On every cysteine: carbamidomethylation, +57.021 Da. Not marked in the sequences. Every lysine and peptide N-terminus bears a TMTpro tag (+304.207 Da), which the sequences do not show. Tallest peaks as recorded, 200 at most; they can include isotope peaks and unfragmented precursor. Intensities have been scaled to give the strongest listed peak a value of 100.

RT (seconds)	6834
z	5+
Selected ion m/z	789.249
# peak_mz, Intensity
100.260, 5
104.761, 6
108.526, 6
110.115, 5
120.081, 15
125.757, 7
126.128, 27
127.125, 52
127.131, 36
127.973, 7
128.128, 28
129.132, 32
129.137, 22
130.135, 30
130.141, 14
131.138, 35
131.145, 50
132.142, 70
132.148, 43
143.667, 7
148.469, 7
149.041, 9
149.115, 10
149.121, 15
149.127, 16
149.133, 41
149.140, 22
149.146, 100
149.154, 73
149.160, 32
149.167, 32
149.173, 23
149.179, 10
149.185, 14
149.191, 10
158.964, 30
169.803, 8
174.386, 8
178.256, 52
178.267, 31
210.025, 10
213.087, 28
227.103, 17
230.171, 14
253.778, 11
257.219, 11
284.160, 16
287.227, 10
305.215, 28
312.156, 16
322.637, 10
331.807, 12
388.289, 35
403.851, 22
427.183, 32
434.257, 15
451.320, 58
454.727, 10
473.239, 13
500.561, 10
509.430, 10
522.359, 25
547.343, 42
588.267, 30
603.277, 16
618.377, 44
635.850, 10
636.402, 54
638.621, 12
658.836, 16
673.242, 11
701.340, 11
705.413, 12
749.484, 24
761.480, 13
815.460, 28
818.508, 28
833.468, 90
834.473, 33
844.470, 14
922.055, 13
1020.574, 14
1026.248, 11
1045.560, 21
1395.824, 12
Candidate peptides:
#1 ELASQPDVDGFLVGGASLKPEFVDIINAK, 90%
Formula: C161[13C]21H292N36[15N]6O53
Explained intensity: 51%
Cleavages seen: 10 of 28
Protein match: Triosephosphate isomerase (Tpi1, P17751)
Position in protein: 220-248
Species: Mus musculus
Ion assignments: 120.081 -> immonium F | 126.128 -> tag reporter | 127.125 -> tag reporter | 127.131 -> tag reporter | 128.128 -> tag reporter | 129.132 -> tag reporter | 129.137 -> tag reporter | 130.135 -> tag reporter | 130.141 -> tag reporter | 131.138 -> tag reporter | 131.145 -> tag reporter | 132.142 -> tag reporter | 132.148 -> tag reporter | 305.215 -> whole tag | 312.156 -> int. PDV | 427.183 -> int. PDVD | 434.257 -> b1 | 451.320 -> y1 | 473.239 -> int. PEFV | 522.359 -> y2 | 547.343 -> b2 | 588.267 -> int. PEFVD | 618.377 -> b3 | 636.402 -> y3 | 705.413 -> b4 | 749.484 -> y4 | 815.460 -> b5-H2O | 833.468 -> b5 | 834.473 -> b5 13C | 1045.560 -> b7

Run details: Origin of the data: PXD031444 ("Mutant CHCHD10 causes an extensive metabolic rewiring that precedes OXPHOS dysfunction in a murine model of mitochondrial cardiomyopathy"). organism=Mus musculus. Experimental condition: material: heart. Peptides were produced with trypsin as the protease. These are HCD spectra acquired on Orbitrap Fusion Lumos.